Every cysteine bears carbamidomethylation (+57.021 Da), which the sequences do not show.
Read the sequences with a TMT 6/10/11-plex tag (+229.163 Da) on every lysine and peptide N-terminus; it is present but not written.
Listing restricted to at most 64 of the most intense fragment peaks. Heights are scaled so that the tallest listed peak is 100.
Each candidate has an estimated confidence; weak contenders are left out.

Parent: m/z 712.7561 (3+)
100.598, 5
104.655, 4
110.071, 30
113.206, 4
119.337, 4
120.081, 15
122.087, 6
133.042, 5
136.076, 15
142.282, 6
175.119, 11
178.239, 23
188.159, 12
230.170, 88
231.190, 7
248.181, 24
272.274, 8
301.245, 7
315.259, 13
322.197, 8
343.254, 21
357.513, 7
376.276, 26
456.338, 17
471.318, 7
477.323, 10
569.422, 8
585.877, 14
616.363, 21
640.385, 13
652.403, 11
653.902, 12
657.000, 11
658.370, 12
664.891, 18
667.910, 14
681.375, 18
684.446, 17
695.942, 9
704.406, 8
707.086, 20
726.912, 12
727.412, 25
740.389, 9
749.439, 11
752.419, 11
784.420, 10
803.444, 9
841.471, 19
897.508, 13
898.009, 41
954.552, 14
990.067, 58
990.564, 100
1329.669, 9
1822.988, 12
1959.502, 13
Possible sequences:
1. IIIDKEYYYTK: high, 99%
Modified residues: only the fixed ones; Mass error: -1.0 ppm; Explained intensity: 32%; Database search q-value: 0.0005; Protein: COP9 signalosome complex subunit 6 (COPS6, A0ABI7W8N2); Protein positions: 114-124; Observed mass: 2135.246 Da
Interpreted peaks: 136.076 is immonium Y; 230.170 is cleaved tag; 315.259 is a1; 343.254 is b1; 376.276 is y1; 456.338 is b2; 477.323 is y2; 569.422 is b3; 585.877 is b6^2; 640.385 is y3; 684.446 is b4; 707.086 is parent-NH3^3; 726.912 is y7^2; 784.420 is y8^2; 803.444 is y4; 897.508 is y10^2

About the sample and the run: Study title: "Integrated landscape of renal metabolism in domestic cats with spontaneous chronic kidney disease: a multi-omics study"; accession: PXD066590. Organism: Felis catus. Conditions of this sample: material: kidney medulla. Peptides were generated by digestion with trypsin. Acquisition instrument: Orbitrap Fusion Lumos.